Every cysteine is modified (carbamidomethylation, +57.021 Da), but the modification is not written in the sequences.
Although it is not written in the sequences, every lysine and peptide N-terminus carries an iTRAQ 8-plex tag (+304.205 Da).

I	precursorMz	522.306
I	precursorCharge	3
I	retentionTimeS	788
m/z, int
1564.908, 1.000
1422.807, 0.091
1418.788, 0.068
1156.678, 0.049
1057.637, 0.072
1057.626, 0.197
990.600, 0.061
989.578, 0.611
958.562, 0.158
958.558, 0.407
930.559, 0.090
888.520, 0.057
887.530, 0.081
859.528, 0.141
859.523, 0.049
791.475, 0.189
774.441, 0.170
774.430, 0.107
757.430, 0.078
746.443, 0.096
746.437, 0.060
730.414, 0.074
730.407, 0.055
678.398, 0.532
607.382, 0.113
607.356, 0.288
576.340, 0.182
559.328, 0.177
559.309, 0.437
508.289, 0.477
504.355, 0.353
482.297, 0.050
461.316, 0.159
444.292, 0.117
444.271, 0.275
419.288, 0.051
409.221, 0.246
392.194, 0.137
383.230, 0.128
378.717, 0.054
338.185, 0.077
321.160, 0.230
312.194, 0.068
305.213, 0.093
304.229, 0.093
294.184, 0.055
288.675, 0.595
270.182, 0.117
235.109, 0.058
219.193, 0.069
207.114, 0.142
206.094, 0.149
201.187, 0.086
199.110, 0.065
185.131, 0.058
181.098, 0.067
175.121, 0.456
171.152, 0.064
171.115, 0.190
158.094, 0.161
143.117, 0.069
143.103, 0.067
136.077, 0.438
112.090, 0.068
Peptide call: RDPTLAVVAYR
Estimated confidence: 99%
Modifications: only the fixed ones
Calculated monoisotopic mass: 1563.9040 Da
Order taken from the database: P3-T4
What each peak is: 136.077 = Imm-Y, 143.117 = internal-AV-28, 158.094 = y1-17, 171.115 = internal-AV, 175.121 = y1, 181.098 = internal-PT-18, 185.131 = internal-LA, 199.110 = internal-PT, 207.114 = internal-AY-28, 235.109 = internal-AY, 270.182 = internal-AVV, 288.675 = b2^2, 294.184 = internal-PTL-18, 305.213 = intact tag, 312.194 = internal-PTL, 321.160 = y2-17, 338.185 = y2, 378.717 = b4-18^2, 383.230 = internal-PTLA, 392.194 = y3-17, 409.221 = y3, 444.271 = b5^2, 461.316 = b1, 482.297 = internal-PTLAV, 508.289 = y4, 559.309 = b2-17, 576.340 = b2, 607.356 = y5, 678.398 = y6, 746.443 = a4, 774.441 = b4, 791.475 = y7, 859.528 = a5, 887.530 = b5, 958.562 = b6, 989.578 = y9, 1057.626 = b7, 1564.908 = precursor

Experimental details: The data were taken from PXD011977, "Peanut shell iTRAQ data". The sample analysed here came from Arachis hypogaea. Digestion was done with trypsin. These spectra were measured on TripleTOF 5600.